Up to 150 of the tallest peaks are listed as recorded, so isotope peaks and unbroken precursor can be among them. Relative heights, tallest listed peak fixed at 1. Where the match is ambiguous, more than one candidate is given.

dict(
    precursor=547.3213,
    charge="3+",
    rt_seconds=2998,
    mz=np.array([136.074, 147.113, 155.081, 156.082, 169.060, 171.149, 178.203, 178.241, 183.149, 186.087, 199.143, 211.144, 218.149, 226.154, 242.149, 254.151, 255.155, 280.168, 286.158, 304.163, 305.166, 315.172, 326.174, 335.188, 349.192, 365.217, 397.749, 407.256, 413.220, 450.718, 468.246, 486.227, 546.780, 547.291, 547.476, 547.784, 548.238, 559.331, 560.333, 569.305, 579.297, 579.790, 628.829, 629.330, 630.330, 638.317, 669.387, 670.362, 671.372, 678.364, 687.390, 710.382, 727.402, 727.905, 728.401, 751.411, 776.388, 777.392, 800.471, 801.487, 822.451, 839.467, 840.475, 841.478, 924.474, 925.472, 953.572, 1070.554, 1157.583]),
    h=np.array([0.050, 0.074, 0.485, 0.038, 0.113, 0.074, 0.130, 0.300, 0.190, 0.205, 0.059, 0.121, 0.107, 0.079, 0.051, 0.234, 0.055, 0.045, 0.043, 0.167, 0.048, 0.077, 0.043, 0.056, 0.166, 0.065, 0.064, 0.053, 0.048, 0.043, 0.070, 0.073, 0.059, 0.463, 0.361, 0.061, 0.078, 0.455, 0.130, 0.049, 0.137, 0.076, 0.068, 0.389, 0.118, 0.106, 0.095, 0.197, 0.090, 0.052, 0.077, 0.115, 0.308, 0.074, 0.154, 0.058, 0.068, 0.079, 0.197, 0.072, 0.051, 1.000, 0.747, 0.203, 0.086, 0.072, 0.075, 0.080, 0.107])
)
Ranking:
#1 LKDLQEIIQPIMAK, confident, 99%
Modifications: none; Molecular formula: C74H130N18O21S; Precursor error: +2.6 ppm; Share of listed intensity explained: 21%; Precursor neutral mass: 1638.942 Da; Residues whose order the peaks leave open: L1-E6, P10-I11
Labelled peaks: 147.113 [y1], 218.149 [y2], 280.168 [y5++], 349.192 [y3], 413.220 [int(PIMA)], 559.331 [y5], 560.333 [y5 13C], 670.362 [y6-NH3], 687.390 [y6], 710.382 [b6-NH3], 727.402 [b6], 728.401 [b6 13C], 800.471 [y7], 953.572 [b8]

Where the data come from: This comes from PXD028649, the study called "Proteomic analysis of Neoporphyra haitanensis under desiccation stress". The sample comes from Pyropia haitanensis. Freeze-dried thalli lysed in SDT buffer, acetone-precipitated, trypsin-digested, desalted; peptides fractionated and analysed by nano-LC (Easy-nLC 1200, PepMap C18) MS/MS on an Orbitrap Fusion Lumos; label-free quantification. Sample details: material: thalli; treatment: hydrated (control). The enzyme used for digestion was trypsin. Fragmentation by HCD; spectra measured on Orbitrap Fusion Lumos.